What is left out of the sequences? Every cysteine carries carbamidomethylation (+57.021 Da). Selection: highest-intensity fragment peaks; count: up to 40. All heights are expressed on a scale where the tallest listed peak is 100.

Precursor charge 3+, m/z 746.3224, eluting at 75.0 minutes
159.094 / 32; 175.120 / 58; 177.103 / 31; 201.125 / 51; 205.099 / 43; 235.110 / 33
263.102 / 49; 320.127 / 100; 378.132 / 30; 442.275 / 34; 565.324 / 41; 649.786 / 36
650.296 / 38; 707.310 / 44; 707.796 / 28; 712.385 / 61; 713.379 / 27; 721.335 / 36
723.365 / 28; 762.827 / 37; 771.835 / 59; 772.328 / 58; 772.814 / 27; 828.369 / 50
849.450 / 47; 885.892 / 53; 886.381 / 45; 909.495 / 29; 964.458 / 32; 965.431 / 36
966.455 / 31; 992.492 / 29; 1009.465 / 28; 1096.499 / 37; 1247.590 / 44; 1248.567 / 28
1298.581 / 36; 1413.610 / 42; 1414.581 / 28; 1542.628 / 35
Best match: FGDFDIEDSDSCHFNYLR (prob. 99%)
Mods: only the fixed ones | Mass error: +12.8 ppm | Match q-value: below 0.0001 | Species: Homo sapiens | Observed mass: 2235.945 Da
Marked peaks:
- 175.120: y1
- 177.103: a2
- 205.099: b2
- 320.127: b3
- 378.132: int DFD
- 565.324: y4
- 649.786: y10++
- 707.310: y11++
- 712.385: y5
- 762.827: y12-H2O++
- 771.835: y12++
- 828.369: y13++
- 849.450: y6
- 885.892: y14++
- 1009.465: y7
- 1096.499: y8
- 1298.581: y10
- 1413.610: y11
- 1542.628: y12

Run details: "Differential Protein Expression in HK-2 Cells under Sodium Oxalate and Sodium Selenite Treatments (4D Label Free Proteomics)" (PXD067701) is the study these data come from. Sample species: Homo sapiens. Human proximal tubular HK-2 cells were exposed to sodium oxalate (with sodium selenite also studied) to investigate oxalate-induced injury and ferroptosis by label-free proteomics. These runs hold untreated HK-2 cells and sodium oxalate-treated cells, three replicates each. Recorded for this sample: strain: HK-2; material: cells. The protease here was trypsin. The instrument in this experiment was Q Exactive; ions were fragmented by HCD.